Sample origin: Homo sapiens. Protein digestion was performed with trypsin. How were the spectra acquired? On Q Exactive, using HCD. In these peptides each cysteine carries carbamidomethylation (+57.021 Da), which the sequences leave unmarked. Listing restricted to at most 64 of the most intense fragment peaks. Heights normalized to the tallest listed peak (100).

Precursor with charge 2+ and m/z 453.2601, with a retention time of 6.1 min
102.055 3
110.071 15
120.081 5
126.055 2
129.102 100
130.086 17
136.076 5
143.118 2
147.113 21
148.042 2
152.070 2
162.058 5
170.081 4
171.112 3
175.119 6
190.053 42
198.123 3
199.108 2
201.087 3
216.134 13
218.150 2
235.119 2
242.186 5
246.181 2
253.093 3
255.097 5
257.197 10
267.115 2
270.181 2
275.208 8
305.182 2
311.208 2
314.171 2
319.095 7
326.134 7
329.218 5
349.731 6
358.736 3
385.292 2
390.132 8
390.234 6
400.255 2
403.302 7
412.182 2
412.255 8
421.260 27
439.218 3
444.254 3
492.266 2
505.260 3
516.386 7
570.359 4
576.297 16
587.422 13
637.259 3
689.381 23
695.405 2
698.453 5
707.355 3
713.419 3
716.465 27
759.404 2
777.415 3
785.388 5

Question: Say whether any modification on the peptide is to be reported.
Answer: Yes, list acetylation on the N-terminus and oxidation on M1.

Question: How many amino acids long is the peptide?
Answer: Residues: 7.

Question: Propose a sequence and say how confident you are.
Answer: [+42.0106]-M[+15.9949]EAIKKK [confident, 99%]

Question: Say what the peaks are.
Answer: y1-H2O at 129.102; b1 at 190.053; precursor-CH4SO^2+ at 421.260; y6 at 716.465; y1 at 147.113; y1-NH3 at 130.086; y5 at 587.422; y2-H2O at 257.197; y2 at 275.208; b3 at 390.132; b2 at 319.095; b3-CH4SO at 326.134; y4 at 516.386; y3 at 403.302; y6-H2O^2+ at 349.731; a1 at 162.058; b2-CH4SO at 255.097; y6-H2O at 698.453; precursor-H2O^2+ at 444.254; imm E at 102.055; y6^2+ at 358.736; b4-CH4SO at 439.218; int. EAI at 314.171; y3-H2O at 385.292; b6 at 759.404; b6-CH4SO at 695.405

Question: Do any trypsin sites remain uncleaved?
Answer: The peptide has 2, after K5 and K6.

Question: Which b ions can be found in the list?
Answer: b1, b2, b3 and b6.

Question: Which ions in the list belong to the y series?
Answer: y1, y2, y3, y4, y5 and y6.